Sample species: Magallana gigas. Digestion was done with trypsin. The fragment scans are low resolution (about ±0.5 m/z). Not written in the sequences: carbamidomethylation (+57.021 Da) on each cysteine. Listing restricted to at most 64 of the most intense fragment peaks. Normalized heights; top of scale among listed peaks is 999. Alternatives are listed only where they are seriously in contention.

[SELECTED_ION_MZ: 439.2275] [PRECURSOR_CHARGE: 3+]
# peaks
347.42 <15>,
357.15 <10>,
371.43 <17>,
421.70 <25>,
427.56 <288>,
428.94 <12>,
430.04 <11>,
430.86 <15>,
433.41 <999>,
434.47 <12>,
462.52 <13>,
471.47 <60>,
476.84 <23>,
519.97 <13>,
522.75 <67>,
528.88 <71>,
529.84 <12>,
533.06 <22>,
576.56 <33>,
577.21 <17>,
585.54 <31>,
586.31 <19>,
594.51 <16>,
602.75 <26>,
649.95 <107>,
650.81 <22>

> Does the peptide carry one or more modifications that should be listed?
Nope.

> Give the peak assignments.
y7(2+) (427.56), precursor-18(3+) (433.41), y8(2+) (471.47), y9(2+) (528.88)

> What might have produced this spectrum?
QMDSLKEHLSK
Assignment confidence: 0.99
Other candidates: nothing close

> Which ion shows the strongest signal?
m/z 433.41: precursor-18(3+), the whole peptide after loss of water.